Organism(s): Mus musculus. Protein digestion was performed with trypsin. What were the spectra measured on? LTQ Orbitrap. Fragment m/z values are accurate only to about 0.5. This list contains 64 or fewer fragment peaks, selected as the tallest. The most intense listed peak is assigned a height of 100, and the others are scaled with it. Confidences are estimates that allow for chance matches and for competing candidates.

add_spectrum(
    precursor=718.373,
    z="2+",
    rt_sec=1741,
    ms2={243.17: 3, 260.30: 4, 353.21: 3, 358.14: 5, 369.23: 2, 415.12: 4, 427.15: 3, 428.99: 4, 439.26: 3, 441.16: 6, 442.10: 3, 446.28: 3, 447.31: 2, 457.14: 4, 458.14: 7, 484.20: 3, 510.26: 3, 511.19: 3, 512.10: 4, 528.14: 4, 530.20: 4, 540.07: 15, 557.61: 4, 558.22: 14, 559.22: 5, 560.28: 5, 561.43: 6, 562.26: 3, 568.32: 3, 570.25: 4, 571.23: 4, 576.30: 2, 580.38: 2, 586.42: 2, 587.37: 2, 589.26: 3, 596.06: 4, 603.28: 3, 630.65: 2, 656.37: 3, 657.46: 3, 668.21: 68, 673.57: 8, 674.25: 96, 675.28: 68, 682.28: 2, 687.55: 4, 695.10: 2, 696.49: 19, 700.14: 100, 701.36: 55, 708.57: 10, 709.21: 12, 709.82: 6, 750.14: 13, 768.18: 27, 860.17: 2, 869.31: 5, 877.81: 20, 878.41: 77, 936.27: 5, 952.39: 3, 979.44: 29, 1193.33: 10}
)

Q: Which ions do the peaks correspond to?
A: 243.17 (b2) | 358.14 (b3) | 369.23 (y3) | 439.26 (b4-H2O) | 457.14 (b4) | 484.20 (y4) | 530.20 (a5) | 540.07 (y10^2 or b5-H2O) | 558.22 (b5) | 559.22 (b5 13C) | 571.23 (y5) | 668.21 (y6) | 709.21 (precursor-H2O^2) | 768.18 (b7) | 878.41 (y8) | 952.39 (b9) | 979.44 (y9)

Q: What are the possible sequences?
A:
#1 IEDVTPIPSDSTR[+6.0201]: 0.99

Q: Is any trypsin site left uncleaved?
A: It has none.